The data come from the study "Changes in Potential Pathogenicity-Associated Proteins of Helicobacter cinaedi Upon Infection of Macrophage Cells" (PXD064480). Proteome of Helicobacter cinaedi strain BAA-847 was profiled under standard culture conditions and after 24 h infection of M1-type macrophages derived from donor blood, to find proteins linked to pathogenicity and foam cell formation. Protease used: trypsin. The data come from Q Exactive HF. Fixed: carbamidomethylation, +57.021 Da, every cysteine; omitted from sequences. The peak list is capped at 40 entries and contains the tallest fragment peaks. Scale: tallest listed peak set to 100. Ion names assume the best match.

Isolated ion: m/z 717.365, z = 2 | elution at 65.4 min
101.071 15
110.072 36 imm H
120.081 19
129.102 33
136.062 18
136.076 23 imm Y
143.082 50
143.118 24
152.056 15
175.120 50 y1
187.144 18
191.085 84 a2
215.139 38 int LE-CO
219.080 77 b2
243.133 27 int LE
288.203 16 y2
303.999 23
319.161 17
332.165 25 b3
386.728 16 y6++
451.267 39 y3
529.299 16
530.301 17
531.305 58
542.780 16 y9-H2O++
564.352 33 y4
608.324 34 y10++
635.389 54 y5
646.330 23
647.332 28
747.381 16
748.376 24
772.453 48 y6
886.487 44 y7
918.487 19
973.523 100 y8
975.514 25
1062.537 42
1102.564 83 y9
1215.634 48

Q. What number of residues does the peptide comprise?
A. Peptide length = 12 residues.

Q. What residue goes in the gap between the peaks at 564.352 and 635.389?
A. The step is 71.037; alanine (A) has residue mass 71.037 and matches it.

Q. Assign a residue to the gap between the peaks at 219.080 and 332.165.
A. Taking the difference yields 113.085, in agreement with leucine or isoleucine (L/I), residue mass 113.084.

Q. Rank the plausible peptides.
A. SMLESNHAIYLR
How sure: 99%

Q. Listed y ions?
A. y1, y2, y3, y4, y5, y6, y7, y8, y9 and y10.

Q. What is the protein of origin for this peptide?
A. Glycosyltransferase, group 2 family protein (HCCG_00297, A0ABN0B8G2), residues 491 to 502 (shared; other genes: 1).